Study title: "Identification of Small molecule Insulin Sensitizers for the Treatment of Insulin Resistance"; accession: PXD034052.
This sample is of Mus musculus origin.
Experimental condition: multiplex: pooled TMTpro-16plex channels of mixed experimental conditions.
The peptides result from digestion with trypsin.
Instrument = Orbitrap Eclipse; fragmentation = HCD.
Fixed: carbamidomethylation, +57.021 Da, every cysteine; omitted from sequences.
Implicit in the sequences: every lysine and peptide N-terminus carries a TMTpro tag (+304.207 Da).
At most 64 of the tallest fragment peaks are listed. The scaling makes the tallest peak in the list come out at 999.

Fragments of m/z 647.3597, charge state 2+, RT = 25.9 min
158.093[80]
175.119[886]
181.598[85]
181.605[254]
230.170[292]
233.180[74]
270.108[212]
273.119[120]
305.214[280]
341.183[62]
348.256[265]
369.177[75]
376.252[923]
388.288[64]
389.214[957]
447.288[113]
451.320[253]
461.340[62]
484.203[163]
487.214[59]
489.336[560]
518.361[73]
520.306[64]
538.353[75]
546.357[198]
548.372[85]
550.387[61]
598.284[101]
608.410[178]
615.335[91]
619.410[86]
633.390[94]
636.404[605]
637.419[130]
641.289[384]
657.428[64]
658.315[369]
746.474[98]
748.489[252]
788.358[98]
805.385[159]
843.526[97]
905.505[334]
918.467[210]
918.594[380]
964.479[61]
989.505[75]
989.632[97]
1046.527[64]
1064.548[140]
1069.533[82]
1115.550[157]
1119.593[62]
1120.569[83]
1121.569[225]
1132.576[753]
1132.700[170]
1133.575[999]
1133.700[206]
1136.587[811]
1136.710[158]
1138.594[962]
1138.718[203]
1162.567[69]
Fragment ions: 158.093 = y1-NH3 | 175.119 = y1 | 270.108 = int. PGD | 273.119 = y2-NH3 | 305.214 = whole tag | 348.256 = a1 | 369.177 = int. PGDV | 376.252 = b1 | 389.214 = y3 | 461.340 = a2 | 484.203 = int. PGDVD | 487.214 = y4-NH3 | 489.336 = b2 | 608.410 = a3 | 636.404 = b3 | 641.289 = y6-NH3 | 658.315 = y6 | 788.358 = y7-NH3 | 805.385 = y7 | 905.505 = b6 | 918.467 = y8 | 1119.593 = b8
Putative peptide: ALFPGDVDR, 0.99
Modifications: only the fixed ones
Formula: C52[13C]7H93N13[15N]2O17
Calculated monoisotopic mass: 1292.7049 Da
Precursor mass error: -0.1 ppm
Source protein: Glycogen phosphorylase, brain form (Pygb, Q8CI94)
Specificity: one end was not made by the enzyme
Residues the ladder does not order: P4-D6, V7-D8